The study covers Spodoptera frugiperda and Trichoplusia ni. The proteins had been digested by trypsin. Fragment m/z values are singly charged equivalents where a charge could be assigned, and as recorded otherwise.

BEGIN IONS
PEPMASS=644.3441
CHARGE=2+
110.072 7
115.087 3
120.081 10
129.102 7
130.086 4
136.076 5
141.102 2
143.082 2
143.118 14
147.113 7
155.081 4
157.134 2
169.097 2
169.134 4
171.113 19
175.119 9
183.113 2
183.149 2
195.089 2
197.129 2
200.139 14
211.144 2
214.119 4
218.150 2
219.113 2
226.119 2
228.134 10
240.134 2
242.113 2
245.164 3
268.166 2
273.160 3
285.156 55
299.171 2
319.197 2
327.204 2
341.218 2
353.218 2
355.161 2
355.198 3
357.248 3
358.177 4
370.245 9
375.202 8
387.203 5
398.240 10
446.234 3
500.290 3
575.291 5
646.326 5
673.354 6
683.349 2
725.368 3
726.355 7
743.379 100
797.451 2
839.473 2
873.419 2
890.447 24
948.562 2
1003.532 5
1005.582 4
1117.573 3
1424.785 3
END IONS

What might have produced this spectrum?
#1 AVNLFPAGTNQR | near certain

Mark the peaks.
175.119: y1
575.291: y5
646.326: y6
743.379: y7
890.447: y8
1003.532: y9
1117.573: y10
171.113: b2
285.156: b3
398.240: b4
725.368: y7-H2O
726.355: y7-NH3
873.419: y8-NH3
143.118: a2
370.245: a4
141.102: PA-CO internal
169.097: PA internal
200.139: NL-CO internal
214.119: VN internal
226.119: PAG internal
228.134: NL internal
327.204: VNL internal
375.202: NLF internal
120.081: Imm-F

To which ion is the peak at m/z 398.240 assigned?
The peak at m/z 398.240 comes from b4, that is, the first 4 residues (AVNL), charge 1+.